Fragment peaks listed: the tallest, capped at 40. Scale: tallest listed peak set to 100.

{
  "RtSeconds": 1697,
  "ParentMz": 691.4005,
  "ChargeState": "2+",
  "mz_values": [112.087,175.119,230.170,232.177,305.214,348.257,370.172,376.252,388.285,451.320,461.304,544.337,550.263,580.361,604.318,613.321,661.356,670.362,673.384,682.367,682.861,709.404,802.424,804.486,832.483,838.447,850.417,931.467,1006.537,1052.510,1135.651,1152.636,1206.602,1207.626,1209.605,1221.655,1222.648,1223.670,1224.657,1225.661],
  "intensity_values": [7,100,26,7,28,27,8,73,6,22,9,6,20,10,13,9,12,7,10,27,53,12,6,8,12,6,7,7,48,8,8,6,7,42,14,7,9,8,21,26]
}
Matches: {"[TMTpro]-APAEEEK[TMTpro]": 0.90}
PTMs: a TMTpro tag on the N-terminus and a TMTpro tag on K7
Formula: C48[13C]14H102N10[15N]4O20
Share of listed intensity explained: 34%
Bonds covered: 5 of 6
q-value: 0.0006
Protein match: Histone H2B.3 (At2g28720, Q9SI96)
Protein's organism: Arabidopsis thaliana
Annotation:
y1: 451.320
y2: 580.361
y3: 709.404
y4: 838.447
y6: 1006.537
b1: 376.252
b3: 544.337
b4: 673.384
b5: 802.424
b6: 931.467
a1: 348.257
whole tag: 305.214

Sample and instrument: Species of origin: Arabidopsis thaliana. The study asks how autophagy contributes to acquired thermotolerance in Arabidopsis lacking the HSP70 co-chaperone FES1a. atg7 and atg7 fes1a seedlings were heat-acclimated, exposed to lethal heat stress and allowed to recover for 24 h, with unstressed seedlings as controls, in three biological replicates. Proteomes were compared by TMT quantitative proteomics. Recorded for this sample: material: seedlings; medium: MS solid medium. For digestion, trypsin was used. Note that the data were acquired on Q Exactive HF with HCD fragmentation.